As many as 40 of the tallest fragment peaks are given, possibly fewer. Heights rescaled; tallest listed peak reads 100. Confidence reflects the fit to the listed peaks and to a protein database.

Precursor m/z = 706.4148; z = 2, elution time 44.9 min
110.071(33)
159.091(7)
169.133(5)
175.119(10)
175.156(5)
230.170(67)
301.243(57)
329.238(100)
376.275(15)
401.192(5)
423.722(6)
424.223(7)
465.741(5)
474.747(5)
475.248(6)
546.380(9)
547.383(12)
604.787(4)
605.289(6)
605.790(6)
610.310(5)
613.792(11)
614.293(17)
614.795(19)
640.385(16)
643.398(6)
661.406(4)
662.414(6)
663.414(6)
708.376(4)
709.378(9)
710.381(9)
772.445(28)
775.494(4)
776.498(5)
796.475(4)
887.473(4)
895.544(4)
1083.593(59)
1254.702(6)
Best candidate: [TMT6plex]-VPVDGVVVWGR - 99%
PTMs: a TMT 6/10/11-plex tag on the N-terminus; Formula: C63[13C]4H107N16[15N]O16; Precursor mass error: -2.5 ppm; Explained intensity: 60%; Bond coverage: 6 of 10; Stretches of unproven order: P2-V3, G5-V6, V8-G10
Ion assignments: 159.091 is imm(W) | 175.119 is y1 | 230.170 is tag ion | 301.243 is a1 | 329.238 is b1 | 401.192 is y3-17 | 640.385 is b4 | 772.445 is y7 | 796.475 is b6 | 887.473 is y8 | 895.544 is b7 | 1083.593 is y10

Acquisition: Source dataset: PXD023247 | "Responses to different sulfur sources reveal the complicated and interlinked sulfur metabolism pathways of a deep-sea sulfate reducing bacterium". Taxonomy: Oceanidesulfovibrio marinus. Sample details: run type: fraction series; strain: CS1; material: cells. For digestion, trypsin was used. These are HCD spectra acquired on Q Exactive Plus.